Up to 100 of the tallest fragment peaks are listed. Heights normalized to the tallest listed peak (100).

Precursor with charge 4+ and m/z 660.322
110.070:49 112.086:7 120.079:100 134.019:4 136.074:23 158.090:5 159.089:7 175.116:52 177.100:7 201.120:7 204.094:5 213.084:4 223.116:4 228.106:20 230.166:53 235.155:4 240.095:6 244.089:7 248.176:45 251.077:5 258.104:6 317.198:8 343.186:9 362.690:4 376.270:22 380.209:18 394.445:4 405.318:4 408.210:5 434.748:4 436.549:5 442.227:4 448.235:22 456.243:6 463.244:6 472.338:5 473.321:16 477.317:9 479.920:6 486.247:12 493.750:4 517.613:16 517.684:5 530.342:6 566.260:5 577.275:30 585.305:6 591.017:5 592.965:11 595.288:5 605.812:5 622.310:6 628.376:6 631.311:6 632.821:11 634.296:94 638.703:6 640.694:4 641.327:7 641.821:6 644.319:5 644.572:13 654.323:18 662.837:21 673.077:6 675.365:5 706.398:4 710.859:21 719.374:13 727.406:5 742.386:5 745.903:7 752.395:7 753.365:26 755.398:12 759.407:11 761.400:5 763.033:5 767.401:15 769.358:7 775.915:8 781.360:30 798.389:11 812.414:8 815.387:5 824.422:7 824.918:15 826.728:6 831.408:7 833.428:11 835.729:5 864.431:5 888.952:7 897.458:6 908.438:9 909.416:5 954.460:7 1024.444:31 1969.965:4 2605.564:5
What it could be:
1. (tmt)-SMEGFQDLLNM(ox)RPDQSNVRR	near certain
Molecular formula: C106[13C]4H181N34[15N]O36S2; Calculated mass: 2637.2954 Da; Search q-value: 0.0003; Neutral mass: 2637.259 Da
Fragment ions: 175.116 y1 +R, 759.407 y6, 380.209 y6^2, 486.247 y8^2 +PD, 317.198 b1 +(tmt)-S, 448.235 b2 +M, 577.275 b3 +E, 634.296 b4 +G, 781.360 b5 +F, 909.416 b6 +Q, 1024.444 b7 +D, 158.090 y1-NH3, 742.386 y6-NH3, 954.460 y8-NH3, 753.365 a5, 644.319 parent-CH4SO^4, 112.086 imm R-NH3, 120.079 imm F, 230.166 intact tag, 644.572 parent-CH4SO^4+i

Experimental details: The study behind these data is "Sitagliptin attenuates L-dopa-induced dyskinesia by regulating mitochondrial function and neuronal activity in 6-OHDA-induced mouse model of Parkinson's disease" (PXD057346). Organism(s): Mus musculus. enzyme=trypsin. Measured on Orbitrap Exploris 240 (HCD).